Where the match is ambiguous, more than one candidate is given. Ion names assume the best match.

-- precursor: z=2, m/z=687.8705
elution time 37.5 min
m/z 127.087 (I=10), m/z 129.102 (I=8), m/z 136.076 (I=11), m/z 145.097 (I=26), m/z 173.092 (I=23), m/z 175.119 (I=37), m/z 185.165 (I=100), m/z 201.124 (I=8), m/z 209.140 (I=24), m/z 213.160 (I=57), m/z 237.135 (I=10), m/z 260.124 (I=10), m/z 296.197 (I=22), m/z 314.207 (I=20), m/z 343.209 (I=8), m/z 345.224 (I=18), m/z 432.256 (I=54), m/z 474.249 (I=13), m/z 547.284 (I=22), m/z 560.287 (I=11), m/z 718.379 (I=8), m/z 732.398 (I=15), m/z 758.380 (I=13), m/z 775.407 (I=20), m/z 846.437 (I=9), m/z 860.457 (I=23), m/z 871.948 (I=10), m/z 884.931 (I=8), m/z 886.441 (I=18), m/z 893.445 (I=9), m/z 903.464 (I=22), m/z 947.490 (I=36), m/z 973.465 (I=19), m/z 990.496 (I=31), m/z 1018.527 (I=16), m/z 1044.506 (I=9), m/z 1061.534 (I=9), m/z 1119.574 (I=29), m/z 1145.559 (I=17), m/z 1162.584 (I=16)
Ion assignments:
185.165	a(2)
213.160	b(2)
432.256	y(4)
175.119	y(1)
990.496	y(10)
145.097	int TA-28
173.092	int TA
547.284	y(5)
903.464	y(9)
296.197	b(3)-18
775.407	y(7)
314.207	b(3)
973.465	y(10)-17
886.441	y(9)-17
1145.559	y(12)-17
1162.584	y(12)
758.380	y(7)-17
260.124	int TAS
1044.506	y(11)-17
1061.534	y(11)
846.437	y(8)
201.124	int VT
718.379	y(6)
Possible sequences:
1) LVTASGAGK[Carbamyl]DGSLR - 90%
PTMs: carbamylation on K9
Elemental formula: C56H99N19O21
Precursor mass error: +0.1 ppm
Cleavages seen: 10 of 13
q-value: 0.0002
Protein: DNA damage-binding protein 1 (PTSG_00286, F2TW20)
Protein positions: 370-383
Species: Salpingoeca rosetta

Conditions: Protein digestion was performed with trypsin.